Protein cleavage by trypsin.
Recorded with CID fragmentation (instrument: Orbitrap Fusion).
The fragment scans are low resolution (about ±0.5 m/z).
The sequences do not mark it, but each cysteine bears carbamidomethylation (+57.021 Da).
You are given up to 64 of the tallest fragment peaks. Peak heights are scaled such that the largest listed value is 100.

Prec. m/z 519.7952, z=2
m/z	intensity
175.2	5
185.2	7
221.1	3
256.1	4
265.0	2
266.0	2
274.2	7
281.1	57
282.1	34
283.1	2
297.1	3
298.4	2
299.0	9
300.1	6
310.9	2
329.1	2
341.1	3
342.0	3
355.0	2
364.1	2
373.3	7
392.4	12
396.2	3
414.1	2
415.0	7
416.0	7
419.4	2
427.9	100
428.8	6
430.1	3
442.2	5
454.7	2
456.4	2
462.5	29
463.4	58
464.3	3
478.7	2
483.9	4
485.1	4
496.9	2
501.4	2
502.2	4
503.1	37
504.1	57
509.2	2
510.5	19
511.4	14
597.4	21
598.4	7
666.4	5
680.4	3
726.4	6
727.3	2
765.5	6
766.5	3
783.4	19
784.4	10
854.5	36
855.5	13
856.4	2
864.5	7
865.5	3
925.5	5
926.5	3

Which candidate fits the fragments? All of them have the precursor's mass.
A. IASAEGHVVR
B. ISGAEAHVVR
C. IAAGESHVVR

The answer is IAAGESHVVR, option C. b and y ions matched to peaks: 12 for A, 11 for B and 20 for C.

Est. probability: 99%
Fragment matches: 175.2 is y1 | 185.2 is b2 | 256.1 is b3 | 274.2 is y2 | 299.0 is y5²⁺ | 373.3 is y3 | 392.4 is y7²⁺ | 427.9 is y8²⁺ | 442.2 is b5 | 463.4 is y9²⁺ | 597.4 is y5 | 598.4 is y5 13C | 666.4 is b7 | 726.4 is y6 | 727.3 is y6 13C | 783.4 is y7 | 784.4 is y7 13C | 854.5 is y8 | 855.5 is y8 13C | 864.5 is b9 | 865.5 is b9 13C | 925.5 is y9 | 926.5 is y9 13C